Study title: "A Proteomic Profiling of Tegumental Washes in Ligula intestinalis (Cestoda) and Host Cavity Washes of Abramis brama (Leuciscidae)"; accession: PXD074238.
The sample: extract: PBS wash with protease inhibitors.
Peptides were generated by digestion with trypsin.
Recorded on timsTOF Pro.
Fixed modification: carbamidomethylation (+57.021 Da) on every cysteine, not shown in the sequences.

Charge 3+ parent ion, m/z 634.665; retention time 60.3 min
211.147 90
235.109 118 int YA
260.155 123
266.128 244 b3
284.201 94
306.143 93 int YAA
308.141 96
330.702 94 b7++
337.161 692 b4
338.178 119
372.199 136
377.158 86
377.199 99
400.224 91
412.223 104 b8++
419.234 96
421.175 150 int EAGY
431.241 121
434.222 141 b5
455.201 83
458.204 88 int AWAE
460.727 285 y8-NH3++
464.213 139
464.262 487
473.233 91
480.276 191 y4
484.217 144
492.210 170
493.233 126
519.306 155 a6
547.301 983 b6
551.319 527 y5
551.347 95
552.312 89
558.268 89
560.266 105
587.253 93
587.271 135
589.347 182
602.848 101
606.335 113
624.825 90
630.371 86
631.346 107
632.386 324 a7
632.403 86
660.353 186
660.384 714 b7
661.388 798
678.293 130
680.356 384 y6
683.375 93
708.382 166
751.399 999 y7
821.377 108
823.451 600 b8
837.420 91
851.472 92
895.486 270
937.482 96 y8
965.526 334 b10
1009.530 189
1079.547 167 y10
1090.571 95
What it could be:
- GHAAPILYAAWAEAGYIK (confidence 99%)
PTMs: none | Theoretical neutral mass: 1900.9836 Da | Intensity explained: 56% | Backbone bonds with an ion: 11 of 17 | Precursor neutral mass: 1900.973 Da | Residues whose order the peaks leave open: G1-A3, G15-K18